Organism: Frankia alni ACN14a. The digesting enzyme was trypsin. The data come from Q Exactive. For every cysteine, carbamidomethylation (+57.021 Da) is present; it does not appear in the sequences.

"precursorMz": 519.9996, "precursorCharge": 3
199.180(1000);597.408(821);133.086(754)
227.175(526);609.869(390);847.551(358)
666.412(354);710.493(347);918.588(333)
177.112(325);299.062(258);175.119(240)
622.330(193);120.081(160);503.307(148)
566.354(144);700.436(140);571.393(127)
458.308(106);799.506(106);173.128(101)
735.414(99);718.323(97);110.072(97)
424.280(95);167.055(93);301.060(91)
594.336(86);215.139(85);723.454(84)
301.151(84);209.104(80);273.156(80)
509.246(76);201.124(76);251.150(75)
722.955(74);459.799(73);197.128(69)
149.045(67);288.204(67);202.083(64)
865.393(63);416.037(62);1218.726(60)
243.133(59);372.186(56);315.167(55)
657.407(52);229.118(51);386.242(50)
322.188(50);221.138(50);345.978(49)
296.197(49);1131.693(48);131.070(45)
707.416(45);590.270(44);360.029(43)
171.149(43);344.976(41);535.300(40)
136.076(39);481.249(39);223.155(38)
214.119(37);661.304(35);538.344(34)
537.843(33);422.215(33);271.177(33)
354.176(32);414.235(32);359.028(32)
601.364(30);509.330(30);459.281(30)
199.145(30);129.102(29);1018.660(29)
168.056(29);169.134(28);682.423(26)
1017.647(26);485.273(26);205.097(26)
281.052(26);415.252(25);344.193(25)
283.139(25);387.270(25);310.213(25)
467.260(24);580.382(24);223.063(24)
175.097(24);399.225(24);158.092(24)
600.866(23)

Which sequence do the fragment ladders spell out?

The precursor ion at m/z 519.9996 carries charge 3+, so its neutral mass is 1556.977 Da.

y series (read from the C-terminus; start 19.018, water plus a proton):
y1 175.119: +156.101 = R
y2 288.204: +113.085 = L/I
y3 387.270: +99.066 = V
y5 597.408: +210.138 = a gap that may be L/I + P (this step gives no order)
y6 710.493: +113.085 = L/I
y7 847.551: +137.058 = H
y8 918.588: +71.037 = A
y9 1017.647: +99.059 = V
y? 1131.693: +114.046 = a gap consistent with N, or G + G
y? 1218.726: +87.033 = S
The whole peptide (MH+) lies 339.26 above the last y ion, matching unidentified residues

The steps fix [339.26]S[114.046]VAHL[210.138]VLR, where a mass stands for residues that they leave open. Mass does not tell L from I, so L stands for either.

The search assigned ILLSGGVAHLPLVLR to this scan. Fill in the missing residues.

339.26 Da is ILL, whose residues add up to 339.252.
114.046 Da is GG, whose residues add up to 114.043.
210.138 Da is PL, whose residues add up to 210.137.
Whole peptide: calculated 1556.977 Da, measured 1556.977.

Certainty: 99%
Ions assigned: immonium H 110.072, y1-NH3 158.092, int(LS-CO) 173.128, y1 175.119, a2 199.180, int(LS) 201.124, int(SGG) 202.083, int(AH) 209.104, int(GGV) 214.119, int(HL-CO) 223.155, b2 227.175, int(HL) 251.150, y2-NH3 271.177, y2 288.204, int(SGGV) 301.151, int(PLV) 310.213, int(LSGG) 315.167, int(AHL) 322.188, y3 387.270, y7 2+ 424.280, y8 2+ 459.799, y9 2+ 509.330, y10 2+ 537.843, y10 2+ isotope 538.344, y11 2+ 566.354, y5-NH3 580.382, y5 597.408, y12-H2O 2+ 600.866, y12-H2O 2+ isotope 601.364, y12 2+ 609.869, y13-H2O 2+ 657.407, y13 2+ 666.412, y6 710.493, y14 2+ 722.955, y14 2+ isotope 723.454, y7 847.551, y8 918.588, y9 1017.647, y11 1131.693, y12 1218.726